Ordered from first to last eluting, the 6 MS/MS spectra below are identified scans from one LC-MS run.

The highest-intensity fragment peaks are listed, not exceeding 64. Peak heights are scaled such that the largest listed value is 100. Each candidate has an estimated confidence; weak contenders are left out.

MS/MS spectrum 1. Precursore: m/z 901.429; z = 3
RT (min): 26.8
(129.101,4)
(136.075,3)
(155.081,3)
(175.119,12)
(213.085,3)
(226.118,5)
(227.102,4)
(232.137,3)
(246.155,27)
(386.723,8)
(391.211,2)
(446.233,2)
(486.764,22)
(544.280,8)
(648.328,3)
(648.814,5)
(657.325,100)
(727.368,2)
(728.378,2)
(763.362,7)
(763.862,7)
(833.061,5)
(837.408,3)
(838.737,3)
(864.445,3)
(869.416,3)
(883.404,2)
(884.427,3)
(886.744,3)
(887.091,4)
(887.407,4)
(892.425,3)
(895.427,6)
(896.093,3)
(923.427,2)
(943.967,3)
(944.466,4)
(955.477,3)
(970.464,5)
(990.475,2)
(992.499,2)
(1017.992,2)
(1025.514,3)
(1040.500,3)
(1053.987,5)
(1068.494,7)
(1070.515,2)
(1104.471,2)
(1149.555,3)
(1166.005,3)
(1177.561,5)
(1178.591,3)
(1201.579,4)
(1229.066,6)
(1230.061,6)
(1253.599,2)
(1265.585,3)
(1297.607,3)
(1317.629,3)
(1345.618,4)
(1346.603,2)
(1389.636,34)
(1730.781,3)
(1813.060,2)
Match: STPPGRPGNPSEPDPEDAEGRLAEAR
Posterior probability: 0.90
PTMs: none; Intensity explained: 68%
Interpreted peaks:
155.081 int(PG)
175.119 y1
213.085 int(PD)
227.102 int(EP)
246.155 y2
386.723 y7^2+
446.233 y4
486.764 y9^2+
544.280 y10^2+
648.328 y12-H2O^2+
648.814 y12-NH3^2+
657.325 y12^2+
763.362 y14^2+
763.862 y14^2+ M+1
838.737 y24^3+
895.427 precursor-H2O^3+
944.466 b10-NH3
1053.987 y20^2+
1070.515 y10-NH3
1149.555 a12
1177.561 b12
1229.066 b24^2+
1389.636 b14

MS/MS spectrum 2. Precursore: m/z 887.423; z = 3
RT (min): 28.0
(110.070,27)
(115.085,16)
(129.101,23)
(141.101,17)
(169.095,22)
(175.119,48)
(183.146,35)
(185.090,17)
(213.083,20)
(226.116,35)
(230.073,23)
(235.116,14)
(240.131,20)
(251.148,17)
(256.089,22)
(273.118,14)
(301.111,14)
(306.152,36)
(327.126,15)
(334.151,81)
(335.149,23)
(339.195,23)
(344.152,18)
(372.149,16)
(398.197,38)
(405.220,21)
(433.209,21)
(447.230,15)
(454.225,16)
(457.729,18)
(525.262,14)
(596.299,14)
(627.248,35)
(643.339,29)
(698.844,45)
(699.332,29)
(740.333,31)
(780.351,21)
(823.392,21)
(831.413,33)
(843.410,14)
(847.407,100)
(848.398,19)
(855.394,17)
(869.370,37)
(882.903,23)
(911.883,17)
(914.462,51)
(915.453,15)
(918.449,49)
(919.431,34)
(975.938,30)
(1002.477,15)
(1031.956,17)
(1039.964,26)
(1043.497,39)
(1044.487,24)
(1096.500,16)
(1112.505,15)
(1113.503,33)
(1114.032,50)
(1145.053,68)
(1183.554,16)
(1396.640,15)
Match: GGDAAPLQDAAPAEPAAQDAPC[Carbamidomethyl]PASRR
Posterior probability: 0.90
PTMs: carbamidomethylation on C22; Intensity explained: 28%
Interpreted peaks:
175.119 y1
230.073 b3
273.118 a4
301.111 b4
372.149 b5
457.729 y8^2+
525.262 int(PLQDA)
596.299 int(PLQDAA)
698.844 y13^2+
843.410 y7
847.407 y16^2+
914.462 y8
918.449 y18^2+
1145.053 y22^2+

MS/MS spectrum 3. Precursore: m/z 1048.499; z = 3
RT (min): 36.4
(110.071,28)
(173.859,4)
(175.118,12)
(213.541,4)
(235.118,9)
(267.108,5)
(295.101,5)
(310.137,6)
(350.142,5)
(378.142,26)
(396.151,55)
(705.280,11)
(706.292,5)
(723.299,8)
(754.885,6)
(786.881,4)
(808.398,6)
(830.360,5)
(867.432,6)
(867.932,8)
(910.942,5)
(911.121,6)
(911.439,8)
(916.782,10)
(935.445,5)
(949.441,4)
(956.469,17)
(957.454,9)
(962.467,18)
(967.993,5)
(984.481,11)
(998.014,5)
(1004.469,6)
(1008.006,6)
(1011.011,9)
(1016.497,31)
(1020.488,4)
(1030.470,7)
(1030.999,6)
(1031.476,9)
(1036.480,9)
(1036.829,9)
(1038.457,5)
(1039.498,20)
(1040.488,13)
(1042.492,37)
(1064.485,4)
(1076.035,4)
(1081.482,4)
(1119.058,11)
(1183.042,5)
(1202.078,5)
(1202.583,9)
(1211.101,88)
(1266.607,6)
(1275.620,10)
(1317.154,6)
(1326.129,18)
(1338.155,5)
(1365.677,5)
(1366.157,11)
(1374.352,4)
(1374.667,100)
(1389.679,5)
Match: EEHPTEPSSESLSPEYC[Carbamidomethyl]NISQLQGRIR
Posterior probability: 0.90
PTMs: carbamidomethylation on C17; Intensity explained: 66%
Interpreted peaks:
110.071 imm. H
175.118 y1
235.118 int(HP)
267.108 int(EH)
378.142 b3-H2O
396.151 b3
705.280 b6-H2O
723.299 b6
867.432 y14^2+
867.932 y14^2+ M+1
910.942 y15^2+
911.439 y15^2+ M+1
916.782 y24^3+
962.467 y25^3+
1011.011 y17^2+
1042.492 precursor-H2O^3+
1119.058 y19^2+
1202.078 y21-H2O^2+
1202.583 y21-NH3^2+
1211.101 y21^2+
1266.607 y22-H2O^2+
1275.620 y22^2+
1317.154 y23-H2O^2+
1326.129 y23^2+
1365.677 y24-H2O^2+
1366.157 y24-NH3^2+
1374.667 y24^2+

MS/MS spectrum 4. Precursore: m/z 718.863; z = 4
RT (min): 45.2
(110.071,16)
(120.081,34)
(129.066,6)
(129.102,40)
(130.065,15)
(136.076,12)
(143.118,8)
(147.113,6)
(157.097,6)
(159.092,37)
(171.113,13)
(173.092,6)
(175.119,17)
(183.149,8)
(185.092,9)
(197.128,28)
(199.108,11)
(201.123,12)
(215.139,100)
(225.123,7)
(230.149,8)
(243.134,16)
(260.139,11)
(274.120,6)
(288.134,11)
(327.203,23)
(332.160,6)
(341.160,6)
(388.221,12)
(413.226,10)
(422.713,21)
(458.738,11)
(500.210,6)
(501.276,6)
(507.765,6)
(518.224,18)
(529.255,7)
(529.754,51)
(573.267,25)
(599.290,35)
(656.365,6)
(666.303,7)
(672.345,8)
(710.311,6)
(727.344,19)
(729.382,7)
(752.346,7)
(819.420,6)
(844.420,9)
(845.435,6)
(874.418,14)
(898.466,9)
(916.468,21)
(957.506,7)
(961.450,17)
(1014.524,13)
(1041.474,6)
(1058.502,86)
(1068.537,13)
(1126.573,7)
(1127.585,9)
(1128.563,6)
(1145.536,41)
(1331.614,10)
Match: ELPTKPGTFDLGLATWSPSFQGETHR
Posterior probability: 0.90
PTMs: none; Intensity explained: 69%
Interpreted peaks:
110.071 imm. H
120.081 imm. F
143.118 int(LG-CO)
157.097 int(SP-CO)
159.092 imm. W
171.113 int(LG)
173.092 int(AT)
175.119 y1
185.092 int(SP)
199.108 int(PT)
215.139 a2
225.123 b2-H2O
230.149 int(TK)
243.134 b2
260.139 int(TW-CO)
274.120 int(WS)
288.134 int(TW)
327.203 int(PTK)
332.160 int(PSF)
413.226 y3
518.224 int(PGTFD)
529.754 y9^2+
573.267 y10^2+
599.290 y5
666.303 y11^2+
727.344 y6
752.346 y13^2+
874.418 y7
961.450 y8
1041.474 y9-NH3
1058.502 y9
1068.537 b10-H2O
1128.563 b21-H2O^2+
1145.536 y10
1331.614 y11

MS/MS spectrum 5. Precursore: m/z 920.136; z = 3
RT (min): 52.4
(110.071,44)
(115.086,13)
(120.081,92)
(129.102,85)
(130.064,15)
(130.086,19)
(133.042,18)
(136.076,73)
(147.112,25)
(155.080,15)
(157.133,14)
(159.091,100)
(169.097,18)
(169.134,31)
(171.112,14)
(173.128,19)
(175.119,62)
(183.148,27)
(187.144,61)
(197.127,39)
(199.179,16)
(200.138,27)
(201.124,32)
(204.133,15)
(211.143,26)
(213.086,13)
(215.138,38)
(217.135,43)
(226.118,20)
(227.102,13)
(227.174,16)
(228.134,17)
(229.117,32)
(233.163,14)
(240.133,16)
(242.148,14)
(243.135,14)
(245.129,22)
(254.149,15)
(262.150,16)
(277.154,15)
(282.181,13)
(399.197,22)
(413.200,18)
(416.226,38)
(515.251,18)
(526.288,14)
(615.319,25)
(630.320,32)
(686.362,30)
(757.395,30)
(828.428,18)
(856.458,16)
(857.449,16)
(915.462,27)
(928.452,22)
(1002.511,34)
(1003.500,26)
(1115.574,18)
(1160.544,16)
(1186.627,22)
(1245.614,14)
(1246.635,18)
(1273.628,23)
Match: LRSEAQGADTMLWLALSSAAAAQPSGR
Posterior probability: 0.99
PTMs: none; Intensity explained: 30%
Interpreted peaks:
159.091 imm. W
175.119 y1
399.197 y4-NH3
416.226 y4
515.251 b10^2+
615.319 y6
686.362 y7
757.395 y8
828.428 y9
856.458 y17-H2O^2+
915.462 y10
928.452 b9
1002.511 y11
1115.574 y12
1160.544 b11
1186.627 y13
1273.628 b12

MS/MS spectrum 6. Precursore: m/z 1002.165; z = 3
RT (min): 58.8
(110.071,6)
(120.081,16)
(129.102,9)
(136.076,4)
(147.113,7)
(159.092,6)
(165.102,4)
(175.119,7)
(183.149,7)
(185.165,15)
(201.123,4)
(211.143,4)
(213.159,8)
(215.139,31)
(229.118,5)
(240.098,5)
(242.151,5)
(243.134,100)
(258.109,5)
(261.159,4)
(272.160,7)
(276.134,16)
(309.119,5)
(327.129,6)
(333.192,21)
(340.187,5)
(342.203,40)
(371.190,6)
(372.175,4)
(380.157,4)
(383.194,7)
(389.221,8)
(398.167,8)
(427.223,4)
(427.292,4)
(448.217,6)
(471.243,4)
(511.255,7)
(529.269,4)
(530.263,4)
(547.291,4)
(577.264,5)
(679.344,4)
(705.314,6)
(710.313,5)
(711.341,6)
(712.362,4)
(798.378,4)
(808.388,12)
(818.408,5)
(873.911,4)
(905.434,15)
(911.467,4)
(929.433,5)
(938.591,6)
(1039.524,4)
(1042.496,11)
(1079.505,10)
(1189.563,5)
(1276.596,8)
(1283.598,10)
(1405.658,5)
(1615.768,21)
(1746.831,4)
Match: LEVIEQSALFQMPLESFHSLQEDWK
Posterior probability: 0.99
PTMs: none; Intensity explained: 78%
Interpreted peaks:
110.071 imm. H
120.081 imm. F
129.102 y1-H2O
147.113 y1
159.092 imm. W
183.149 int(PL-CO)
185.165 int(VI-CO)
201.123 int(SL)
211.143 int(PL)
213.159 int(VI)
215.139 a2
229.118 int(EV)
240.098 int(EQ-H2O)
242.151 int(LQ)
243.134 b2
258.109 int(EQ)
261.159 int(LF)
272.160 int(SAL)
276.134 int(FQ)
333.192 y2
340.187 int(PLE)
342.203 b3
371.190 int(IEQ)
389.221 int(LFQ)
448.217 y3
471.243 int(EVIE)
577.264 y4
705.314 y5
711.341 int(PLESFH)
808.388 y13^2+
818.408 y6
873.911 y14^2+
905.434 y7
929.433 y15-NH3^2+
1042.496 y8
1189.563 y9
1276.596 y10
1405.658 y11
1615.768 y13
1746.831 y14

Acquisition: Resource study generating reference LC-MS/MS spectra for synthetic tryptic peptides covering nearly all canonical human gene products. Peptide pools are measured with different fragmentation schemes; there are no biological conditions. Recorded for this sample: run type: standard. The spectra were recorded with HCD fragmentation. Source: synthetic peptides.